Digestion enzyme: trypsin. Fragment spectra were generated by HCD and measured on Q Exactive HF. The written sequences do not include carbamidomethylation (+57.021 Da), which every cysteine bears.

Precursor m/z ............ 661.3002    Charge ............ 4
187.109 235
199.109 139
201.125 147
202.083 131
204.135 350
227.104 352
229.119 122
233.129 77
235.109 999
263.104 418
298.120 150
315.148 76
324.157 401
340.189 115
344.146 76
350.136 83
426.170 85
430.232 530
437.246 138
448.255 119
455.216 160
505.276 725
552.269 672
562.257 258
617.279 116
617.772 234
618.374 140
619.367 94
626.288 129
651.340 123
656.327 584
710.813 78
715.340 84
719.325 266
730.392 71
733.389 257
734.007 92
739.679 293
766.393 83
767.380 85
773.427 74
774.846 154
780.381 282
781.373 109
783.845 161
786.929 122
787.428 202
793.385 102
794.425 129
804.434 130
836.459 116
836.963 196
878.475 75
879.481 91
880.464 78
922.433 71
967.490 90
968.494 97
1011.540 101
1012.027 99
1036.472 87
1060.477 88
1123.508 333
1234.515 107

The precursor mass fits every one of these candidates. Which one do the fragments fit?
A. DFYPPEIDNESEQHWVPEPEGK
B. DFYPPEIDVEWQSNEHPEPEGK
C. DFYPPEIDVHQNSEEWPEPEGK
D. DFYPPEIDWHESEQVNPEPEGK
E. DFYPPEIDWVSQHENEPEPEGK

Selected: B, DFYPPEIDVEWQSNEHPEPEGK.

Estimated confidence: secure
Explained peaks:
y2 +GK: 204.135
y4 +PE: 430.232
y6 +PE: 656.327
y7 +H: 793.385
y8 +E: 922.433
y9 +N: 1036.472
y10 +S: 1123.508
y10^2: 562.257
y11^2 +Q: 626.288
y12^2 +W: 719.325
y13^2 +E: 783.845
y18^2: 1060.477
y19^3 +P: 739.679
b2 +DF: 263.104
b3 +Y: 426.170
y2-NH3: 187.109
y11-H2O^2: 617.279
y11-NH3^2: 617.772
y12-NH3^2: 710.813
y13-H2O^2: 774.846
a2: 235.109
internal-PE-CO: 199.109
internal-ID-CO: 201.125
internal-SN: 202.083
internal-PE: 227.104
internal-ID: 229.119
internal-WQ: 315.148
internal-PPE: 324.157
internal-PEI: 340.189
internal-DVE: 344.146
internal-PEID: 455.216
internal-PPEID: 552.269
internal-PPEIDV: 651.340